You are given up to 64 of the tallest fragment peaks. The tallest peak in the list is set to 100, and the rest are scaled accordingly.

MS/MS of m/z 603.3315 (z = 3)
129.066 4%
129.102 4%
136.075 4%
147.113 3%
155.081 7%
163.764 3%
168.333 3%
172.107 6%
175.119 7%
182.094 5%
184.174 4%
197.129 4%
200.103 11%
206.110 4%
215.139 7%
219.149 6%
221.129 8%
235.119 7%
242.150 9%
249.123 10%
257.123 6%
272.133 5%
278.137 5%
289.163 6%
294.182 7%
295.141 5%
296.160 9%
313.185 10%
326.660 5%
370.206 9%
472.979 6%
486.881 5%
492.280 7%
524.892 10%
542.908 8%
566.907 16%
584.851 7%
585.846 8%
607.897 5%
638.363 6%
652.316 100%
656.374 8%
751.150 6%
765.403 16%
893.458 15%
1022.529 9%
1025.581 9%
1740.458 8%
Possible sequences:
  QALLTFLQQIPHENR: almost certain
Modifications: none | Molecular formula: C81H130N24O23 | Backbone bonds with an ion: 8 of 14 | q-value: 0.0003 | Order not shown by the fragments: Q1-A2, L4-Q8, H12-E13
Identified fragments:
y(1): 175.12
y(2): 289.16
y(4)++: 278.14
y(5): 652.32
y(5)++: 326.66
y(6): 765.40
y(7): 893.46
b(2): 200.10
b(3): 313.19
y(2)-NH3: 272.13
b(2)-H2O: 182.09
b(3)-NH3: 296.16
b(6)-H2O: 656.37
b(9)-H2O: 1025.58
a(2): 172.11
int LT-H2O: 197.13
int LT: 215.14
int TF-CO: 221.13
int PH: 235.12
int LQ: 242.15
int TF: 249.12
int QQ: 257.12
int LQQ: 370.21

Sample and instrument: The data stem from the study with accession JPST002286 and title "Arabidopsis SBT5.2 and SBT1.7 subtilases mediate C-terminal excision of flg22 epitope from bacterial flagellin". Sample conditions: organism: Arabidopsis thaliana; strain: Columbia; material: native 2D gel piece of submerged culture medium; genotype: wild type; medium: B5 liquid medium with 1% sucrose; extract: in-gel Lys-C/trypsin digest; in-gel activity: highest active spot. enzyme=trypsin. Note that the data were acquired on Q Exactive with HCD fragmentation.